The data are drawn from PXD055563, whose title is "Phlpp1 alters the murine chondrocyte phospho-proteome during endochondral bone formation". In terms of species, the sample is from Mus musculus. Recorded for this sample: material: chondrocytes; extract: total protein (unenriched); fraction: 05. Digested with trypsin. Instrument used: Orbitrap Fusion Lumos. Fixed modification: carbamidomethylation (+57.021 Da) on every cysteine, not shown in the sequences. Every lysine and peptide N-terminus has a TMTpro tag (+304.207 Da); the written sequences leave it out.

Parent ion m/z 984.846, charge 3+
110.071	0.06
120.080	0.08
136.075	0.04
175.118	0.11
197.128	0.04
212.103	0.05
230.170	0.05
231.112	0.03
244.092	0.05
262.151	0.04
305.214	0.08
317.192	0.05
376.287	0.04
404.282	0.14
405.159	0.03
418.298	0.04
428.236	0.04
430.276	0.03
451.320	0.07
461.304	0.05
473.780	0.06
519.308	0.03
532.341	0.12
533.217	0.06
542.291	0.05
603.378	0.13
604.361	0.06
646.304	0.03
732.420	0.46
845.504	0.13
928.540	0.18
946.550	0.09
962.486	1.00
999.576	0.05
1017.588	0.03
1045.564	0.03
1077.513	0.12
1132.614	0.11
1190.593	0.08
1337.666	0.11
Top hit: VGAAELTADQNLQFIDPFCQIAAR
Chance of being right: 99%
PTMs: only the fixed ones; Elemental formula: C124[13C]7H207N33[15N]2O40S; Monoisotopic mass: 2951.5136 Da; Share of listed intensity explained: 83%; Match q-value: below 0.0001; Neutral mass: 2951.516 Da
Assigned peaks: 120.080 (imm(F)) | 175.118 (y1) | 244.092 (internal DQ) | 305.214 (whole tag) | 317.192 (y3) | 376.287 (a1) | 404.282 (b1) | 405.159 (internal PFC) | 430.276 (y4) | 461.304 (b2) | 532.341 (b3) | 533.217 (internal PFCQ) | 603.378 (b4) | 646.304 (internal PFCQI) | 732.420 (b5) | 845.504 (b6) | 928.540 (b7-H2O) | 946.550 (b7) | 962.486 (y8) | 999.576 (b8-H2O) | 1017.588 (b8) | 1077.513 (y9) | 1132.614 (b9) | 1190.593 (y10) | 1337.666 (y11)